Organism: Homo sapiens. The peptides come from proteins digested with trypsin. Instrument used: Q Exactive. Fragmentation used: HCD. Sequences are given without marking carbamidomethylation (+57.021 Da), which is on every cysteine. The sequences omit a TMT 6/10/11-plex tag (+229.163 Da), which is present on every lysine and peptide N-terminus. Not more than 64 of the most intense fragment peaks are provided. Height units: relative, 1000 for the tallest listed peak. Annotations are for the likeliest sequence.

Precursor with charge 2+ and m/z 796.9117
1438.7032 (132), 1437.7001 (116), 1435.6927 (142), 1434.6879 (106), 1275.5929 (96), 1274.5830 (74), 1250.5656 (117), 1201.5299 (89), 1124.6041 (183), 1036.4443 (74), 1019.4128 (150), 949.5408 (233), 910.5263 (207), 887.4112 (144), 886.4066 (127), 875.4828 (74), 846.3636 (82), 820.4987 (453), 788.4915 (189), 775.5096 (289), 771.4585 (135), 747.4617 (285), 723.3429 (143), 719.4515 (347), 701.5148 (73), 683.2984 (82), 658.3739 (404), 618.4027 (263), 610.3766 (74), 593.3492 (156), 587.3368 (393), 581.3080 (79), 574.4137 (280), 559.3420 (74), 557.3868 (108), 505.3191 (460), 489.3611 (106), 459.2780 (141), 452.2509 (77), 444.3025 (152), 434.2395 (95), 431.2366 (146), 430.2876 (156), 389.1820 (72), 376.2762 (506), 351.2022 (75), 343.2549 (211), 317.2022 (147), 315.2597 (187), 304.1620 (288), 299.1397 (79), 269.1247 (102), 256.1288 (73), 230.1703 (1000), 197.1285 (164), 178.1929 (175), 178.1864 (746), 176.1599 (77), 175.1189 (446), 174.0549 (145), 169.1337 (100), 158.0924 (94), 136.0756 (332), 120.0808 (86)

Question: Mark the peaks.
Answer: imm Y (136.0756), y1-NH3 (158.0924), y1 (175.1189), whole tag (230.1703), y2 (304.1620), a1 (315.2597), b1 (343.2549), b2 (444.3025), b3 (557.3868), y5 (683.2984), b4 (747.4617), y6 (846.3636), b5 (910.5263), y7-NH3 (1019.4128), y7 (1036.4443), y9 (1250.5656)

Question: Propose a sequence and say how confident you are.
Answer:
1. LTLW(kyn)YYSEER: 90%